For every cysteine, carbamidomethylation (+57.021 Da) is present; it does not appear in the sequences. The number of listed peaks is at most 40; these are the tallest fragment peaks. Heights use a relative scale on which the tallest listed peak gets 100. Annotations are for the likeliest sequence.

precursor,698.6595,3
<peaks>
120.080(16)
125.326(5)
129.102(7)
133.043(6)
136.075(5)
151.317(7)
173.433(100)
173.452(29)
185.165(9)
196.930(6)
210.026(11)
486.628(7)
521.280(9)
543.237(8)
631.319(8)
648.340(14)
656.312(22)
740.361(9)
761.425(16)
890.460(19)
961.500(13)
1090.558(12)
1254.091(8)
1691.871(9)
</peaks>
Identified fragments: 648.340 [y5]; 761.425 [y6 +L]; 890.460 [y7 +E]; 961.500 [y8 +A]; 1090.558 [y9 +E]; 543.237 [b6]; 656.312 [b7 +L]; 129.102 [y1-H2O]; 631.319 [y5-NH3]; 120.080 [imm. F]; 133.043 [imm. C(cam)]
Proposed sequence: GHSGGFLTSCEAELQELMK
Assignment confidence: 90%
PTMs: only the fixed ones | Calculated monoisotopic mass: 2092.9558 Da | Bond coverage: 7 of 18 | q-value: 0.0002

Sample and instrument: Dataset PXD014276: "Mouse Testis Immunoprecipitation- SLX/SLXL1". Derived from Mus musculus. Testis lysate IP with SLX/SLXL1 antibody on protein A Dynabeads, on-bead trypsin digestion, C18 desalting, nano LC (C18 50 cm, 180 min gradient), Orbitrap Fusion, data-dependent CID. The sample: material: testis lysate; treatment: SLX/SLXL1 antibody immunoprecipitation. The peptides result from digestion with trypsin. Precursors were fragmented using HCD.